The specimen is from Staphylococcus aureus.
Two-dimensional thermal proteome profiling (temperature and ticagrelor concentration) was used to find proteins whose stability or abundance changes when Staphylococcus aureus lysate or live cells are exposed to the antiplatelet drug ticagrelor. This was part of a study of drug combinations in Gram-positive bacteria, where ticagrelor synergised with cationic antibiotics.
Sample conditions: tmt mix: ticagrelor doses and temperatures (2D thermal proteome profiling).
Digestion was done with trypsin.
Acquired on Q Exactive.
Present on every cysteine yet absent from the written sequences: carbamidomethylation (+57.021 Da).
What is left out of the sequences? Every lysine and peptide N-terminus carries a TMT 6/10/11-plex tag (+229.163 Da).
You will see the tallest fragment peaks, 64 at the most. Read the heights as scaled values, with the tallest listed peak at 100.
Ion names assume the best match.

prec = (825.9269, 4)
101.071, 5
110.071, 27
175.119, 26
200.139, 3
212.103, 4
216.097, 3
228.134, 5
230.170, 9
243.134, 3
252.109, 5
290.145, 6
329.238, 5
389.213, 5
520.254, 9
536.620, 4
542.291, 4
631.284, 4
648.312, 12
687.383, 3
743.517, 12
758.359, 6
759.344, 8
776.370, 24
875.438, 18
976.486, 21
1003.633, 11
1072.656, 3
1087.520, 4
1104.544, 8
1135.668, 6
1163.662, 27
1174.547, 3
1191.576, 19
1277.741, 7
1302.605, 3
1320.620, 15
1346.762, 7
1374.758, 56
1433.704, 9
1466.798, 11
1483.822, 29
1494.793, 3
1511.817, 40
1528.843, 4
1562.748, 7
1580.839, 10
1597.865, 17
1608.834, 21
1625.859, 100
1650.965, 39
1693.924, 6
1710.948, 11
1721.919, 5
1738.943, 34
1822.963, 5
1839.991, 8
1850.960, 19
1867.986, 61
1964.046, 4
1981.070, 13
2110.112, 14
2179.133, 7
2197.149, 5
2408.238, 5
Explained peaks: {"y1": 175.119, "y2": 290.145, "y3": 389.213, "y4": 520.254, "y5": 648.312, "y6": 776.370, "y7": 875.438, "y8": 976.486, "y9": 1104.544, "y10": 1191.576, "y11": 1320.620, "y12": 1433.704, "y13": 1562.748, "b1": 329.238, "b3": 743.517, "b5": 1003.633, "b6": 1163.662, "b8": 1374.758, "b9": 1511.817, "b10": 1625.859, "b11": 1738.943, "b12": 1867.986, "b13": 1981.070, "b14": 2110.112, "b15": 2197.149, "y5-NH3": 631.284, "y6-H2O": 758.359, "y6-NH3": 759.344, "y9-NH3": 1087.520, "y10-NH3": 1174.547, "y11-H2O": 1302.605, "b9-NH3": 1494.793, "b10-NH3": 1608.834, "b11-NH3": 1721.919, "b12-NH3": 1850.960, "b13-NH3": 1964.046, "b15-H2O": 2179.133, "b17-H2O": 2408.238, "a6": 1135.668, "a8": 1346.762, "a9": 1483.822, "a10": 1597.865, "a11": 1710.948, "a12": 1839.991, "internal-NI-CO": 200.139, "internal-PN": 212.103, "internal-SQ": 216.097, "internal-NI": 228.134, "internal-IE": 243.134, "internal-NH": 252.109, "imm(Q)": 101.071, "imm(H)": 110.071, "intact tag": 230.170}
Assignment: VGKPYCPNHNIEIESQTVQQMVDR
Est. probability: 99%
Elemental formula: C136[13C]8H232N38[15N]2O44S2
Matched intensity: 89%
Bond coverage: 20 of 23
From protein: UvrABC system protein A (uvrA, P63382)
Protein's organism: Staphylococcus aureus
Residues the ladder does not order: G2-K3, P4-Y5, P7-N8